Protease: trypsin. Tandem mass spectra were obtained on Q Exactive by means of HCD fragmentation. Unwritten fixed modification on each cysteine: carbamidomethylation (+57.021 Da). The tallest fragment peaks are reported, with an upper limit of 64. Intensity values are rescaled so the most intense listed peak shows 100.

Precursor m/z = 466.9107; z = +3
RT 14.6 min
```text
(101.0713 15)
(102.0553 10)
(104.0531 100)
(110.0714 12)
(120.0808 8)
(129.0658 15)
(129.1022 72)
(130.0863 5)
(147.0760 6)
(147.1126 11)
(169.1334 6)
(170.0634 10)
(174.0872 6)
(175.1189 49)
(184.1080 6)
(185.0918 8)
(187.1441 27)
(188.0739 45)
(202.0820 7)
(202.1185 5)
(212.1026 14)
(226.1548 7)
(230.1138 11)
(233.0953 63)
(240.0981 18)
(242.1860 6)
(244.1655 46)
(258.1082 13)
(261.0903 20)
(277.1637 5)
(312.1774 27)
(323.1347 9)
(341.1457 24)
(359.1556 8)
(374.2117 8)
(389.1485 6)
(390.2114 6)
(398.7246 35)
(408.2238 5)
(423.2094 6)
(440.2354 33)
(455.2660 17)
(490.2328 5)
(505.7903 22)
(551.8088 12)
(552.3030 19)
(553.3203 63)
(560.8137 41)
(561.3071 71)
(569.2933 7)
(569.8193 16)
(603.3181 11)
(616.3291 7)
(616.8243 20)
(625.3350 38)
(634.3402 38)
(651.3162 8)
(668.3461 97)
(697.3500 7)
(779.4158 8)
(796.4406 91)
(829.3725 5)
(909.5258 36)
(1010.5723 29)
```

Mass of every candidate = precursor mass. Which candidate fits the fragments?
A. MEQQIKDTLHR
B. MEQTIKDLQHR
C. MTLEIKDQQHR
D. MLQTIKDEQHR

Choice B (MEQTIKDLQHR). Looking at matched b and y ions, we get 8 for A, 16 for B, 5 for C and 4 for D.

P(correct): 99%
Ions assigned: 101.0713 -> immonium Q, 102.0553 -> immonium E, 104.0531 -> immonium M, 110.0714 -> immonium H, 175.1189 -> y1, 202.1185 -> QT-CO internal, 212.1026 -> QT-H2O internal, 230.1138 -> QT internal, 233.0953 -> a2, 240.0981 -> EQ-H2O internal, 242.1860 -> IK internal, 258.1082 -> EQ internal, 261.0903 -> b2, 277.1637 -> y4++, 312.1774 -> y2, 341.1457 -> EQT-H2O internal, 359.1556 -> EQT internal, 389.1485 -> b3, 390.2114 -> y6-NH3++, 398.7246 -> y6++, 423.2094 -> y3-NH3, 440.2354 -> y3, 455.2660 -> y7++, 505.7903 -> y8++, 553.3203 -> y4, 560.8137 -> y9-H2O++, 561.3071 -> y9-NH3++, 569.8193 -> y9++, 625.3350 -> y10-H2O++, 634.3402 -> y10++, 651.3162 -> y5-NH3, 668.3461 -> y5, 779.4158 -> y6-NH3, 796.4406 -> y6, 829.3725 -> b7-NH3, 909.5258 -> y7, 1010.5723 -> y8